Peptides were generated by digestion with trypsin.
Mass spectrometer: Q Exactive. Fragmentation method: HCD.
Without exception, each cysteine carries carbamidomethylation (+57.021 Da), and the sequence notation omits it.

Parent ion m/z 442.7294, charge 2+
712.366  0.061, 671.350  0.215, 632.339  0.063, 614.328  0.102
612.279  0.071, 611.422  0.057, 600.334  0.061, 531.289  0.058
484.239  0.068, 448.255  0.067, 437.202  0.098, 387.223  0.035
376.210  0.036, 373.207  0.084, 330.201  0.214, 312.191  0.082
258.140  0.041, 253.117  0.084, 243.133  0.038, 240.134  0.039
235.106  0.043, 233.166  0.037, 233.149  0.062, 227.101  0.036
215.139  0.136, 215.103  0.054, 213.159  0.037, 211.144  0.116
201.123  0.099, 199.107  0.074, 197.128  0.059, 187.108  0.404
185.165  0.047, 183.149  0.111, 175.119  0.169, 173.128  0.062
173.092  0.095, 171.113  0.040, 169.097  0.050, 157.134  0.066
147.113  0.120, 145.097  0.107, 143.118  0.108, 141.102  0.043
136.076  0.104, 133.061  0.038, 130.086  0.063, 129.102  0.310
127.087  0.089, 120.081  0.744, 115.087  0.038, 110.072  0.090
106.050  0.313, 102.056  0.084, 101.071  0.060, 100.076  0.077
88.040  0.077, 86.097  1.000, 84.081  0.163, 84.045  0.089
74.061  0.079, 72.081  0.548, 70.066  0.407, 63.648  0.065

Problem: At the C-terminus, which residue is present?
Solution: S, serine.

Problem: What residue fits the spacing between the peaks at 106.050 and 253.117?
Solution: Gap 147.067: phenylalanine (F), residue mass 147.068.

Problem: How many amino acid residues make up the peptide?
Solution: Residues: 8.

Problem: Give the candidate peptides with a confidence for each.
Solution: ATKFPSFS (strong, 90%)

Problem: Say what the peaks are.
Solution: imm. P = 70.066; imm. T = 74.061; imm. K-NH3 = 84.081; y1-H2O = 88.040; y1 = 106.050; imm. F = 120.081; a2 = 145.097; b2 = 173.092; y2-H2O = 235.106; y2 = 253.117; y4 = 437.202; b4 = 448.255; b6-H2O = 614.328; b6 = 632.339; y6 = 712.366

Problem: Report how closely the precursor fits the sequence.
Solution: The mass error is +0.3 ppm, as the calculated m/z is 442.7293.

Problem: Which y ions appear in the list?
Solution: y1, y2, y4 and y6.

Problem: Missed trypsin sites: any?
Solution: The enzyme failed to cut after K3, giving a count of 1.

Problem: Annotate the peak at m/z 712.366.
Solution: The peak at m/z 712.366 comes from y6, that is, the last 6 residues (KFPSFS), charge 1+.